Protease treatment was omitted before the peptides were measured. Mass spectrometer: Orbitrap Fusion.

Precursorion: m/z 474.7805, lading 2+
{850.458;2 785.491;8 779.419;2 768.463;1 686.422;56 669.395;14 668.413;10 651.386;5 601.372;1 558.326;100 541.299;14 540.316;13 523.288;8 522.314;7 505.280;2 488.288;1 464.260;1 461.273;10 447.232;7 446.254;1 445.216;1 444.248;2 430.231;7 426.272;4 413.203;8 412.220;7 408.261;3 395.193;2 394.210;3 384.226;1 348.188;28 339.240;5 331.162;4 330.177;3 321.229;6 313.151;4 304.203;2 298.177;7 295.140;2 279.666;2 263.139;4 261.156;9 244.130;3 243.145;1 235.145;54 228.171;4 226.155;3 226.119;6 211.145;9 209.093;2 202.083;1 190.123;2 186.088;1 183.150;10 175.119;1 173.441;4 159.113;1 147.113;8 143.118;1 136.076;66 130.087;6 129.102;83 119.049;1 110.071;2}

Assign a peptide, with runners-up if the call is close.
YVKPLSNK
Probability correct: 99%

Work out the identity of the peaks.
{"y_1": 147.11, "y_2": 261.16, "y_3": 348.19, "y_4": 461.27, "y_5": 558.33, "y_5(2+)": 279.67, "y_6": 686.42, "y_7": 785.49, "b_2": 263.14, "b_4": 488.29, "b_5": 601.37, "y_1-H2O": 129.10, "y_1-NH3": 130.09, "y_2-H2O": 243.15, "y_2-NH3": 244.13, "y_3-H2O": 330.18, "y_3-NH3": 331.16, "y_4-NH3": 444.25, "y_5-H2O": 540.32, "y_5-NH3": 541.30, "y_6-H2O": 668.41, "y_6-NH3": 669.40, "y_7-NH3": 768.46, "a_2": 235.15, "internal PL-CO": 183.15, "internal SN": 202.08, "internal PL": 211.15, "internal KP": 226.16, "internal VK": 228.17, "internal PLS": 298.18, "internal KPL": 339.24, "internal PLSN": 412.22, "internal KPLS": 426.27, "Imm-Y": 136.08}